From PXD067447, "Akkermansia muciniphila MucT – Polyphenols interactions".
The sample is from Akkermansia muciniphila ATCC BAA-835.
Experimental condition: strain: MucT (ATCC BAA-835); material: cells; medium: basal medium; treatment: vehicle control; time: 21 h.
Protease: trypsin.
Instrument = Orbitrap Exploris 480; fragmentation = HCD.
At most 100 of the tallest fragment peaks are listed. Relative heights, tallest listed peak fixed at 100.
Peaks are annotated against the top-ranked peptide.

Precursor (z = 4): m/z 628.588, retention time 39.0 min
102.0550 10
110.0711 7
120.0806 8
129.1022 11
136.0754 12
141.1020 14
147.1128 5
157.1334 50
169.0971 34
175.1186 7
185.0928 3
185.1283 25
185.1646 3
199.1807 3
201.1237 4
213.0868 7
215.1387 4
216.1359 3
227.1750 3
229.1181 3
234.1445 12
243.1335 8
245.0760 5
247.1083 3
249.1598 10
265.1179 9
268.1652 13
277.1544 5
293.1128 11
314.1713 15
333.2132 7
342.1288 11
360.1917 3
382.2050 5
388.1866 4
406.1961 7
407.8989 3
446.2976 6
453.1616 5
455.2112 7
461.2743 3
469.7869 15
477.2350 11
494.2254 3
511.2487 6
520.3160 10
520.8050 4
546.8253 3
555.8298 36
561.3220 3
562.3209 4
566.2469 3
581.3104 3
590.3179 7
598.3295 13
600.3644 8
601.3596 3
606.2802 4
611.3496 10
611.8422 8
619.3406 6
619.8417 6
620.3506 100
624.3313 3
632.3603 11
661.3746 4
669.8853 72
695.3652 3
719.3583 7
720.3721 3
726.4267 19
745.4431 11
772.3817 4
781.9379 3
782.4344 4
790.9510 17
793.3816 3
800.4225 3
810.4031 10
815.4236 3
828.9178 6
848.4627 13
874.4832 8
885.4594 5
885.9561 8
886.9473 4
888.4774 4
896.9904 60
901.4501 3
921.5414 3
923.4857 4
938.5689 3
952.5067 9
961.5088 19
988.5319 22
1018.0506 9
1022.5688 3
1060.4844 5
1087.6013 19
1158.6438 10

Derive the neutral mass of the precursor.
2510.323 Da, from (m/z − 1.00728) × 4.

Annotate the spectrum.
Imm-E at 102.06 | Imm-H at 110.07 | Imm-F at 120.08 | Imm-Y at 136.08 | a(2) at 157.13 | y(1) at 175.12 | internal PD-CO at 185.09 | b(2) at 185.13 | internal VE-CO at 201.12 | internal PD at 213.09 | internal IE-CO at 215.14 | internal VE at 229.12 | internal IE at 243.13 | internal DE at 245.08 | internal YI-CO at 249.16 | internal EY-CO at 265.12 | internal YI at 277.15 | internal EY at 293.11 | b(3) at 314.17 | internal EPD at 342.13 | internal IEY-H2O at 388.19 | internal IEY at 406.20 | internal IEPD at 455.21 | y(7)-NH3 2+ at 461.27 | y(7) 2+ at 469.79 | b(4) at 477.24 | y(8) 2+ at 520.32 | y(9)-H2O 2+ at 546.83 | y(9) 2+ at 555.83 | a(5) at 562.32 | b(5) at 590.32 | y(15) 3+ at 598.33 | y(10)-H2O 2+ at 611.35 | y(10)-NH3 2+ at 611.84 | y(10) 2+ at 620.35 | precursor-NH3 4+ at 624.33 | y(11)-NH3 2+ at 661.37 | y(11) 2+ at 669.89 | b(6) at 719.36 | y(12) 2+ at 726.43 | y(13)-H2O 2+ at 781.94 | y(13)-NH3 2+ at 782.43 | y(13) 2+ at 790.95 | y(14) 2+ at 848.46 | y(15)-NH3 2+ at 888.48 | y(15) 2+ at 896.99 | y(7)-NH3 at 921.54 | y(7) at 938.57 | y(16)-H2O 2+ at 952.51 | y(16) 2+ at 961.51 | y(17) 2+ at 1018.05 | b(9) at 1060.48

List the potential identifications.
{"AIEYIEPDELVEATPHFIRLR": "99%"}

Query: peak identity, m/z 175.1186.
m/z 175.1186 represents y(1), namely the last residue (R), charge 1+.

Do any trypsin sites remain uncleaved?
1: after R19.

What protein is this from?
Large ribosomal subunit assembly factor BipA (bipA, B2UQ24), residues 573 to 593.

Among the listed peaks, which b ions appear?
b2, b3, b4, b5, b6 and b9.